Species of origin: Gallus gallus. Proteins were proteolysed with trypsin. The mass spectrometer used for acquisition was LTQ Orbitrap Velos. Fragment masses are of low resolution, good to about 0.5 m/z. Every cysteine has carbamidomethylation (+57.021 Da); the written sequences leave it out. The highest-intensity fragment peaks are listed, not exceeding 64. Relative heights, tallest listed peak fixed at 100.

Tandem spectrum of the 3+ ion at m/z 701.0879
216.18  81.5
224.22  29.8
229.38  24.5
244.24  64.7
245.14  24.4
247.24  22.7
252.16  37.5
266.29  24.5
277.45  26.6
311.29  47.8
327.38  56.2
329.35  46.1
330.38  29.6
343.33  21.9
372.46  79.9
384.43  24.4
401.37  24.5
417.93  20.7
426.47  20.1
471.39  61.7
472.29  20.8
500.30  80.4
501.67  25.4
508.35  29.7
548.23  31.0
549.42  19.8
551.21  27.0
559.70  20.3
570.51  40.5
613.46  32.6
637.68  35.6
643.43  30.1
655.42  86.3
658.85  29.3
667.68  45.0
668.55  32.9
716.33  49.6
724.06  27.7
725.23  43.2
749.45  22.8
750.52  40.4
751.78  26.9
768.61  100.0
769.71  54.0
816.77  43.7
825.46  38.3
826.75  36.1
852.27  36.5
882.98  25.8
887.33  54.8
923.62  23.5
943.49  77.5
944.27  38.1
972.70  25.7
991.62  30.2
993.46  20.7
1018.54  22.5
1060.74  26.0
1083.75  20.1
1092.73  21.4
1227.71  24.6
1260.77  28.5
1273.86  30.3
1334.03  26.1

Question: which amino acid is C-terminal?
Lysine, symbol K.

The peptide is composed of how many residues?
The peptide is 21 residues long.

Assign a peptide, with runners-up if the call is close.
SKLAAAILGGIDQIHIKPGAK [very strong]

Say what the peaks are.
216.18 = b2 | 311.29 = b3-H2O | 329.35 = b3 | 372.46 = y4 | 426.47 = y12³⁺ | 471.39 = b5 | 472.29 = b5 M+1 | 500.30 = y5 | 613.46 = y6 | 655.42 = b7 | 667.68 = y13²⁺ | 724.06 = y14²⁺ | 750.52 = y7 | 768.61 = b8 | 769.71 = b8 M+1 | 825.46 = b9 | 887.33 = y18²⁺ | 943.49 = y19²⁺ | 991.62 = y9 | 1092.73 = b12-H2O | 1334.03 = y13 or b14-H2O

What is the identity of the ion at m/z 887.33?
Ion: y18²⁺. m/z: 887.33. Corresponds to the last 18 residues (AAAILGGIDQIHIKPGAK), charge 2+.

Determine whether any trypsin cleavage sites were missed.
The missed-cleavage count is 1, with no cut after K2.